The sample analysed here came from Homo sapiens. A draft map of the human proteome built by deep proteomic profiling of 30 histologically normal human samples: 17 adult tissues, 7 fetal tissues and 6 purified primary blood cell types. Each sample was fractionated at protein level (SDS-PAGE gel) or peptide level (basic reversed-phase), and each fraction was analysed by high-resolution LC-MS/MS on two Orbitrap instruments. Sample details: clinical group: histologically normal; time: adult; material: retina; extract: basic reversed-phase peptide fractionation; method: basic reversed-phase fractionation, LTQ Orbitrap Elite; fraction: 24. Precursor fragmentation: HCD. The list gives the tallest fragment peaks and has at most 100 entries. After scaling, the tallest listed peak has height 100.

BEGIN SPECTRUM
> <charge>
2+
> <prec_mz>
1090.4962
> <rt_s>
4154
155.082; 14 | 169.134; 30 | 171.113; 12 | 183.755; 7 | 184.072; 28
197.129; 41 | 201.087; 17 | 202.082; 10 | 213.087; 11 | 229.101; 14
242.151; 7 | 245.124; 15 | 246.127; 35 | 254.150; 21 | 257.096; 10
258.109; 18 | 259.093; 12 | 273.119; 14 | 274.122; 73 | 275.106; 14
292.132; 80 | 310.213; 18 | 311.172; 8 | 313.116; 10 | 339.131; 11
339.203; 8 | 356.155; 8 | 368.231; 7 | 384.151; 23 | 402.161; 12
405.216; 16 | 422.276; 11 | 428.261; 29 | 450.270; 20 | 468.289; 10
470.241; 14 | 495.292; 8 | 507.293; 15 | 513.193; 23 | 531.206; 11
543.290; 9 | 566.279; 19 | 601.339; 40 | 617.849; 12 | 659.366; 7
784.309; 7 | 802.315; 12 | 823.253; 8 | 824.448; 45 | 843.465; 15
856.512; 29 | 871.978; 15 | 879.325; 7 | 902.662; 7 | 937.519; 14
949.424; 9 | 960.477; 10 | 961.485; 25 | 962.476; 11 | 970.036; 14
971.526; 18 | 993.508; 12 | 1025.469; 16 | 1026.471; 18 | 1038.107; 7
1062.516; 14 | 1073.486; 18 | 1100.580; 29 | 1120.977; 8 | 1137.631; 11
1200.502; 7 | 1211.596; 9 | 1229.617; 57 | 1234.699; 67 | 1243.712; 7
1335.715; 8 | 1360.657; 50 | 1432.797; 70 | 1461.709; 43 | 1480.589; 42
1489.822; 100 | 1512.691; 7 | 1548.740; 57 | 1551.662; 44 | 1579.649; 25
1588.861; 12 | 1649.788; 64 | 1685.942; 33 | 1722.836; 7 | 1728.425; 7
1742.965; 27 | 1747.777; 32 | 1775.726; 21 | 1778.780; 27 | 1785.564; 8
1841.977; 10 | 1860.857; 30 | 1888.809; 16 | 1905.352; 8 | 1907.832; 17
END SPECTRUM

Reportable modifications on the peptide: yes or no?
Yes, list carbamidomethylation on C19.

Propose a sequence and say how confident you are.
1. GSGAEETSTMEEDRVPVIC[Carbamidomethyl]I - firm

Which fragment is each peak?
184.072 = b3-H2O, 202.082 = b3, 245.124 = a4, 258.109 = internal-GAE, 273.119 = b4, 274.122 = y2-H2O, 292.132 = y2, 310.213 = internal-PVI, 384.151 = b5-H2O, 402.161 = b5, 405.216 = y3, 470.241 = internal-PVIC[Carbamidomethyl], 513.193 = b6-H2O, 531.206 = b6, 601.339 = y5, 802.315 = b9-H2O, 856.512 = y7, 971.526 = y8, 1100.580 = y9, 1211.596 = y10-H2O, 1229.617 = y10, 1360.657 = y11, 1461.709 = y12, 1480.589 = b14, 1548.740 = y13, 1551.662 = a15, 1579.649 = b15, 1649.788 = y14

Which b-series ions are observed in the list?
b3, b4, b5, b6, b14 and b15.

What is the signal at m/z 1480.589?
m/z 1480.589, ion b14, the first 14 residues (GSGAEETSTMEEDR), charge 1+.